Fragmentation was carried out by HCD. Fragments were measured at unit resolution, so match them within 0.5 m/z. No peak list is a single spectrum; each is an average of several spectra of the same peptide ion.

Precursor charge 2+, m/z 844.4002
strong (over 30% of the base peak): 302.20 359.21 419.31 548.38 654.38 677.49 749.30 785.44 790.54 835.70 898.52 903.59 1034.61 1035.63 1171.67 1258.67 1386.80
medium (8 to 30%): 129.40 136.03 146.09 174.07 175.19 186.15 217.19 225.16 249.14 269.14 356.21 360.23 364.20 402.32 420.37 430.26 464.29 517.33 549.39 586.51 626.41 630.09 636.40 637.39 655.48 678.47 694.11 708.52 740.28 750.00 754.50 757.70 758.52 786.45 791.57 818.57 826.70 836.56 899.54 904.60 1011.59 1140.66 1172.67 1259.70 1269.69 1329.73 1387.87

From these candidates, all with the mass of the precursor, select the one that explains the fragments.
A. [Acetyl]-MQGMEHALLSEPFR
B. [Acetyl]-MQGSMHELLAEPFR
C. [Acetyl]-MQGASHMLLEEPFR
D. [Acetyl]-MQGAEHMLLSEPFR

Option C, [Acetyl]-MQGASHMLLEEPFR. The b and y ions that match come to 12 for A, 12 for B, 26 for C and 15 for D.

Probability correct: 99%
What each peak is: y(1) = 175.19 | y(3) = 419.31 | y(4) = 548.38 | y(5) = 677.49 | y(6) = 790.54 | y(7) = 903.59 | y(8) = 1034.61 | y(9) = 1171.67 | y(9)++ = 586.51 | y(10) = 1258.67 | y(10)++ = 630.09 | y(11) = 1329.73 | y(12) = 1386.80 | y(12)++ = 694.11 | b(1) = 174.07 | b(2) = 302.20 | b(3) = 359.21 | b(4) = 430.26 | b(5) = 517.33 | b(6) = 654.38 | b(7) = 785.44 | b(8) = 898.52 | b(9) = 1011.59 | b(10) = 1140.66 | b(11) = 1269.69 | b(6)-H2O = 636.40 | a(1) = 146.09 | y(3)-NH3 or a(4) = 402.32 | a(6) or b(11)-H2O++ = 626.41 | precursor-H2O++ = 835.70 | b(3) iso1 = 360.23 | y(3) iso1 = 420.37 | y(4) iso1 = 549.39 | b(6) iso1 = 655.48 | y(5) iso1 = 678.47 | b(7) iso1 = 786.45 | y(6) iso1 = 791.57 | b(8) iso1 = 899.54 | y(7) iso1 = 904.60 | y(8) iso1 = 1035.63 | y(9) iso1 = 1172.67 | y(10) iso1 = 1259.70 | y(12) iso1 = 1387.87